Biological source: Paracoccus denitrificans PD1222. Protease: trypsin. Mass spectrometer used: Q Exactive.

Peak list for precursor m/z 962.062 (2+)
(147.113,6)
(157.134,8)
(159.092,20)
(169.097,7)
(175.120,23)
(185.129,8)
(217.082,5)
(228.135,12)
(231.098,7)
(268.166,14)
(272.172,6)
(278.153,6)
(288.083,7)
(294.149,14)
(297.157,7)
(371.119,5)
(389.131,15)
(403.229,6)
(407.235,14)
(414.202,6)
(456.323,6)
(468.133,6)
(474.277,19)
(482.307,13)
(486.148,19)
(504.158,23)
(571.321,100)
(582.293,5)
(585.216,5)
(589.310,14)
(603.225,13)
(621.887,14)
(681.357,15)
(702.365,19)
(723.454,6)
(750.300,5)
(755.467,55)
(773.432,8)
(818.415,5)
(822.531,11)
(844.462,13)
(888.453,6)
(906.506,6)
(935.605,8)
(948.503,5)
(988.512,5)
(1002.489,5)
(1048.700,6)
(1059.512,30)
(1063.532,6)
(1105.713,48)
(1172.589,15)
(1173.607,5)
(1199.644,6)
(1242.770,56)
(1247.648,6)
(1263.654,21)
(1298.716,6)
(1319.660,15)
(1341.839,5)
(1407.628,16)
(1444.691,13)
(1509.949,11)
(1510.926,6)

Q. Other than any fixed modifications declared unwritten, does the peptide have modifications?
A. No modifications to list.

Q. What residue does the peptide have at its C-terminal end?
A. Arginine, written R.

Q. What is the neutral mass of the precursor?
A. With 1.00728 as the proton mass, (m/z − 1.00728) × 2 = 1922.109 Da.

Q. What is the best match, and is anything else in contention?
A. {"LNADPAVHGILVQLPLPR": 0.99}

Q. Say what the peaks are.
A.
1242.770 → y11
755.467 → y14++
1105.713 → y10
175.120 → y1
681.357 → b7
621.887 → y11++
268.166 → int PAV
482.307 → y4
228.135 → b2
1509.949 → y14
822.531 → y7
935.605 → y8
723.454 → y6
272.172 → y2
1048.700 → y9
414.202 → b4
1341.839 → y12
582.293 → b6
818.415 → b8
988.512 → b10

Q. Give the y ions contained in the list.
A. y1, y2, y4, y6, y7, y8, y9, y10, y11, y12 and y14.